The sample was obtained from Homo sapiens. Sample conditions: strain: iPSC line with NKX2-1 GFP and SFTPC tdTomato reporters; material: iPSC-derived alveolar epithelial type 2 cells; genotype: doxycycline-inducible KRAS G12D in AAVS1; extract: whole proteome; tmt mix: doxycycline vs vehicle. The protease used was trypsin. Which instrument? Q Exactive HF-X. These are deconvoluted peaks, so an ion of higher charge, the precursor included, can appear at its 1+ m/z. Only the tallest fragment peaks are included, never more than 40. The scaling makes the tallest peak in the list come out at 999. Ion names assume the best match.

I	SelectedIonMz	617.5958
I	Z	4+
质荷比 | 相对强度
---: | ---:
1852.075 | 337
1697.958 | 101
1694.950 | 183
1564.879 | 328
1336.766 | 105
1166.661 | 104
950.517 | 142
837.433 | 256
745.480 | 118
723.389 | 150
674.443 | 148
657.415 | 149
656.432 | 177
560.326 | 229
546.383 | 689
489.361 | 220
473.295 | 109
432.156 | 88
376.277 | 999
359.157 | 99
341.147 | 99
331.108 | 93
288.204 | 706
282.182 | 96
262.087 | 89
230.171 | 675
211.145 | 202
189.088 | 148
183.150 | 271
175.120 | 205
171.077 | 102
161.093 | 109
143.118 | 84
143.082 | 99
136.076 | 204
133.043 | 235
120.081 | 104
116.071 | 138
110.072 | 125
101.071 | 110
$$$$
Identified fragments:
- 376.277: y1 +K(tmt)
- 489.361: y2 +I
- 546.383: y3 +G
- 674.443: y4 +Q
- 745.480: y5 +A
- 189.088: b2 +ST
- 656.432: y4-H2O
- 657.415: y4-NH3
- 171.077: b2-H2O
- 331.108: b3-H2O
- 432.156: b4-H2O
- 161.093: a2
- 282.182: PLA internal
- 560.326: SK(tmt)D internal
- 723.389: YSK(tmt)D internal
- 101.071: imm. Q
- 133.043: imm. C(cam)
- 136.076: imm. Y
- 230.171: whole tag
Candidate sequences:
* STC(cam)TINYSK(tmt)DLPLAQGIK(tmt): 0.90
Mods: carbamidomethylation on C3, a TMT 6/10/11-plex tag on K9 and a TMT 6/10/11-plex tag on K18; Elemental formula: C103[13C]8H185N25[15N]2O33S; Calculated monoisotopic mass: 2466.3558 Da; Precursor mass error: -0.7 ppm; Bond coverage: 6 of 17; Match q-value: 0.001; Protein: Alpha-aminoadipic semialdehyde dehydrogenase (ALDH7A1, P49419); Residues: 520-537; Protein's organism: Homo sapiens; Order not shown by the fragments: S1-T2, C3-L13